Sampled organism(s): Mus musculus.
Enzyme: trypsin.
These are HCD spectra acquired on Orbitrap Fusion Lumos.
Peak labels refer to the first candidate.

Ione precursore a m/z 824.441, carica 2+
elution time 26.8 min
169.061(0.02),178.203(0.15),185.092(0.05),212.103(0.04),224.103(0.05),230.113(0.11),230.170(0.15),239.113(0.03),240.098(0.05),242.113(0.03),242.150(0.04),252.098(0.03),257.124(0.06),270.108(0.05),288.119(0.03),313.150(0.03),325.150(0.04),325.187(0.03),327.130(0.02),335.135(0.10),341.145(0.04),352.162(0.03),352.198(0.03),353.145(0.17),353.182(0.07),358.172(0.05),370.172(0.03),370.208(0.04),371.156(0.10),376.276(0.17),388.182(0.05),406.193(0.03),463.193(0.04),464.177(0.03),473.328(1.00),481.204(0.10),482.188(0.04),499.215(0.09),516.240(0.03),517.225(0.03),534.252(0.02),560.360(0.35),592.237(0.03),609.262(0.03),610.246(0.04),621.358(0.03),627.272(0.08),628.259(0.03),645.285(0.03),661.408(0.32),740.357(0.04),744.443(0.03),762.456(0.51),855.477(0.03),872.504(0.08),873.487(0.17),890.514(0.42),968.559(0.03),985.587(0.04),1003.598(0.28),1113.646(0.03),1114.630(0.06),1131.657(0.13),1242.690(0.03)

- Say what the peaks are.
  376.276 -> y1, 473.328 -> y2, 560.360 -> y3, 661.408 -> y4, 762.456 -> y5, 890.514 -> y6, 1003.598 -> y7, 1131.657 -> y8, 288.119 -> b3, 517.225 -> b5, 645.285 -> b6, 744.443 -> y5-H2O, 872.504 -> y6-H2O, 873.487 -> y6-NH3, 985.587 -> y7-H2O, 1113.646 -> y8-H2O, 1114.630 -> y8-NH3, 1242.690 -> y9-NH3, 621.358 -> y9-H2O++, 169.061 -> b2-H2O, 270.108 -> b3-H2O, 371.156 -> b4-H2O, 499.215 -> b5-H2O, 627.272 -> b6-H2O, 628.259 -> b6-NH3, 740.357 -> b7-H2O, 185.092 -> internal SP, 212.103 -> internal TQ-H2O, 230.113 -> internal TQ, 242.150 -> internal QL, 257.124 -> internal QQ, 358.172 -> internal TQQ, 370.208 -> internal QQL, 388.182 -> internal GTTQ, 230.170 -> whole tag

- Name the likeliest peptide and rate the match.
  1) EGTTQQLQTTSPK[+229.1629], 0.99